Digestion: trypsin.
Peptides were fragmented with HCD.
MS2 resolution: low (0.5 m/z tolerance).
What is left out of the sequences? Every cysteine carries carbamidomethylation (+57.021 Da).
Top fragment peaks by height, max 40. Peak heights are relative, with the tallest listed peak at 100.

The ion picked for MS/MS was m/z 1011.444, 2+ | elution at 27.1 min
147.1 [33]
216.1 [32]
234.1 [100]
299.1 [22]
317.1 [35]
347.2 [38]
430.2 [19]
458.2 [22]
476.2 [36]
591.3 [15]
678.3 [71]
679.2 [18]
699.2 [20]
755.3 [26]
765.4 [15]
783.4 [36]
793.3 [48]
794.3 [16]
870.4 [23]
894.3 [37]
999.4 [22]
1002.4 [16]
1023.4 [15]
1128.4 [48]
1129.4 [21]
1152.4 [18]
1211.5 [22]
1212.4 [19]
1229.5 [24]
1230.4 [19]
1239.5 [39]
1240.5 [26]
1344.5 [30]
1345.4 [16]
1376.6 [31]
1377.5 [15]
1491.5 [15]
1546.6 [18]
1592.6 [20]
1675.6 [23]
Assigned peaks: 147.1: y1; 216.1: y2-H2O; 234.1: y2; 299.1: b3-H2O; 317.1: b3; 347.2: y3; 430.2: b4; 458.2: y4-H2O; 476.2: y4; 591.3: y5; 678.3: y6; 679.2: y6 M+1; 755.3: a7; 765.4: b7-H2O; 783.4: b7; 793.3: y7; 794.3: y7 M+1; 870.4: b8; 894.3: y8; 999.4: b9; 1002.4: prec-H2O^2; 1023.4: y9; 1128.4: b10; 1129.4: b10 M+1; 1152.4: y10; 1211.5: b11-H2O; 1229.5: b11; 1230.4: b11 M+1; 1239.5: y11; 1240.5: y11 M+1; 1344.5: b12; 1345.4: b12 M+1; 1376.6: y12; 1377.5: y12 M+1; 1491.5: y13; 1546.6: b14; 1592.6: y14; 1675.6: b15
Suggested sequence: TSQLTDHSEETN(deam)SDELSK [0.98]
Formula: C80H128N22O39 | Theoretical neutral mass: 2020.8709 Da | Share of listed intensity explained: 97% | Bonds covered: 15 of 17 | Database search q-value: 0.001 | Precursor neutral mass: 2020.873 Da | Stretches of unproven order: T1-Q3